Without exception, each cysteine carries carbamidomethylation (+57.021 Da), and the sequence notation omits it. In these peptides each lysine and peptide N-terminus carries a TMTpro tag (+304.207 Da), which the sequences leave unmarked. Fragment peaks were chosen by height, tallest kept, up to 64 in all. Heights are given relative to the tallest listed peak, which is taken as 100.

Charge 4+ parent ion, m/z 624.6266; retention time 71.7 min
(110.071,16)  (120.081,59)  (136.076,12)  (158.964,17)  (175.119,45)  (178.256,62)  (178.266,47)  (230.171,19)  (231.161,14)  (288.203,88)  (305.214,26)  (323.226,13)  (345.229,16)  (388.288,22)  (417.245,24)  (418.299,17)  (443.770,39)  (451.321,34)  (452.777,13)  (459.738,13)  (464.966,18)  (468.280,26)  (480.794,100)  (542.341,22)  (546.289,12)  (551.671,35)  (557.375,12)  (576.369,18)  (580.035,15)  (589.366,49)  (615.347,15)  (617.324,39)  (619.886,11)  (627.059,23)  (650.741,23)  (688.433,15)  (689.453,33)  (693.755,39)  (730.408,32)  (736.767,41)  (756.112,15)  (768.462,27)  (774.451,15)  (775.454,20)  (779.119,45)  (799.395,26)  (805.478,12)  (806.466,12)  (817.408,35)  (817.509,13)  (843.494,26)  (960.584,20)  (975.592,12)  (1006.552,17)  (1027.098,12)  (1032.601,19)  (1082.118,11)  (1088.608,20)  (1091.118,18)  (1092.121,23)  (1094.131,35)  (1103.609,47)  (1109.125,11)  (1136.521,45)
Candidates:
* RILASDKPYILAEELR - very strong
Molecular formula: C101[13C]14H193N25[15N]4O31; Calculated mass: 2494.4768 Da; Error: +0.2 ppm; Matched intensity: 46%; Bonds covered: 11 of 15; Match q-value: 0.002; Taxon: Mus musculus; Measured neutral mass: 2494.477 Da; Cleavage: one end was not made by the enzyme
Interpreted peaks: 175.119 (y1); 288.203 (y2); 417.245 (y3); 546.289 (y4); 617.324 (y5); 730.408 (y6); 843.494 (y7); 1006.552 (y8); 1103.609 (y9); 768.462 (y10 2+); 231.161 (b1 2+); 960.584 (b6); 480.794 (b6 2+); 464.966 (b7 3+); 551.671 (b9 3+); 589.366 (b10 3+); 627.059 (b11 3+); 650.741 (b12 3+); 693.755 (b13 3+); 736.767 (b14 3+); 557.375 (b2-NH3); 688.433 (b7-NH3 2+); 136.076 (immonium Y); 305.214 (cleaved tag)

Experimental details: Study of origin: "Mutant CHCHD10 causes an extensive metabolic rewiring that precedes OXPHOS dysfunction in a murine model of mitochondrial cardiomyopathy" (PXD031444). Source organism: Mus musculus. Sample details: material: heart. Digestion of the proteins employed trypsin. Spectra from Orbitrap Fusion Lumos, fragmentation method HCD.